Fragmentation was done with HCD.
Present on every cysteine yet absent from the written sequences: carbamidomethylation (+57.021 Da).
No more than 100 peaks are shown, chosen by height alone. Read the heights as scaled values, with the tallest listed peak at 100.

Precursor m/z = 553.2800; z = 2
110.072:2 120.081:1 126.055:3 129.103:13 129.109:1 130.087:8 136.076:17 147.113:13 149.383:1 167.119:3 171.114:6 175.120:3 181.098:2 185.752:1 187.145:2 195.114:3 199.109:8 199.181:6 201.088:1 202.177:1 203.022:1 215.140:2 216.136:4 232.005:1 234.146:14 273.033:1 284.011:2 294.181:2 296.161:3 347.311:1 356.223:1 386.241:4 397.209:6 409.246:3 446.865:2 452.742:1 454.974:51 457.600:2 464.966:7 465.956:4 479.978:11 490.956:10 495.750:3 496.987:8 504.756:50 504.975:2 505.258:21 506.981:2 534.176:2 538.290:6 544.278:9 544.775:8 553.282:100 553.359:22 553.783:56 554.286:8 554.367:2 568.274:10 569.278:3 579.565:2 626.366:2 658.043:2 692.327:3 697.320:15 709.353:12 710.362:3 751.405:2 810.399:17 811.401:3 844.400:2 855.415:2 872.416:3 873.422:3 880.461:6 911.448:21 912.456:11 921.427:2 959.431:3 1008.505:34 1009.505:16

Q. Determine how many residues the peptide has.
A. 10 residues in total.

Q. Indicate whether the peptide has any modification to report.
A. No, none to report.

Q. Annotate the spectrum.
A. {"147.113": "y1 +K", "234.146": "y2 +S", "397.209": "y3 +Y", "568.274": "y5 +GN", "697.320": "y6 +E", "810.399": "y7 +L", "911.448": "y8 +T", "1008.505": "y9 +P", "504.756": "y9²⁺", "195.114": "b2 +PP", "296.161": "b3 +T", "409.246": "b4 +L", "538.290": "b5 +E", "709.353": "b7 +GN", "872.416": "b8 +Y", "129.103": "y1-H2O", "130.087": "y1-NH3", "216.136": "y2-H2O", "495.750": "y9-H2O²⁺", "692.327": "b7-NH3", "167.119": "a2", "544.278": "p-H2O²⁺", "553.282": "p²⁺", "171.114": "PT-CO internal", "181.098": "PT-H2O internal", "187.145": "TL-CO internal", "199.109": "PT internal", "215.140": "TL internal", "136.076": "immonium Y", "505.258": "y9²⁺ iso1", "544.775": "p-H2O²⁺ iso1", "553.783": "p²⁺ iso1", "554.286": "p²⁺ iso2", "569.278": "y5 iso1", "710.362": "b7 iso1", "811.401": "y7 iso1", "873.422": "b8 iso1", "912.456": "y8 iso1", "1009.505": "y9 iso1"}

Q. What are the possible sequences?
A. PPTLEGNYSK
Certainty: 0.99

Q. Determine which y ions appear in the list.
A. y1, y2, y3, y5, y6, y7, y8 and y9.

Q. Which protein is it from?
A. Serine/threonine-protein kinase 24 (STK24, Q9Y6E0), residues 248 to 257.

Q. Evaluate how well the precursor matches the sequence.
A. Computed m/z 553.2798, giving +0.3 ppm error.